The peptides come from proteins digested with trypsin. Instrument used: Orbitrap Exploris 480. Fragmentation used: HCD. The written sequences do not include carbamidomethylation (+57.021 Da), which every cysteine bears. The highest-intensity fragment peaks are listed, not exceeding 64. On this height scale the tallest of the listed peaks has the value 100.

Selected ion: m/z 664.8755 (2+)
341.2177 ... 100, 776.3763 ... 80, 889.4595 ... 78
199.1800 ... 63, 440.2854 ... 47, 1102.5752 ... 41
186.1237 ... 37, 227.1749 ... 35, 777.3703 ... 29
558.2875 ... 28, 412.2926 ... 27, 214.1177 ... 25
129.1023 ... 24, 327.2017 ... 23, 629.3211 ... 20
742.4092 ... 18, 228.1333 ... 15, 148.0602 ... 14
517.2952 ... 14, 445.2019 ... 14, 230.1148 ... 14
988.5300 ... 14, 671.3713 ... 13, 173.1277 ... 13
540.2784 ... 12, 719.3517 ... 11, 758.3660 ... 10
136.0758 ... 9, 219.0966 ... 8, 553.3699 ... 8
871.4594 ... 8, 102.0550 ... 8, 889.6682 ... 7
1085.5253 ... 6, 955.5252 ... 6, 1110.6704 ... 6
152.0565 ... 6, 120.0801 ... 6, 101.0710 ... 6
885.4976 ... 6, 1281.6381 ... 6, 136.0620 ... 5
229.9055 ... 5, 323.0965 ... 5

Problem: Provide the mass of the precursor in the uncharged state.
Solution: In daltons, 1327.736, from (m/z − 1.00728) × 2.

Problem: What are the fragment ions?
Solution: 148.0602: y1, 219.0966: y2, 517.2952: y5, 719.3517: y7, 776.3763: y8, 889.4595: y9, 988.5300: y10, 1102.5752: y11, 227.1749: b2, 341.2177: b3, 440.2854: b4, 553.3699: b5, 758.3660: y8-H2O, 199.1800: a2, 412.2926: a4, 186.1237: internal-GK, 214.1177: internal-NV, 228.1333: internal-IN, 327.2017: internal-INV, 102.0550: immonium E

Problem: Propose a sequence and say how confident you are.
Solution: {"IINVLGSDGKLAE": 0.99}

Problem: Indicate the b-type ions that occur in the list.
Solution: b2, b3, b4 and b5.

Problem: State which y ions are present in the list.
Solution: y1, y2, y5, y7, y8, y9, y10 and y11.

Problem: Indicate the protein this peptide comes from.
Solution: fructose-bisphosphate aldolase (DWW10_03040, A0A412YI05, Bacteroides intestinalis), residues 322 to 334 (shared; other genes: 2).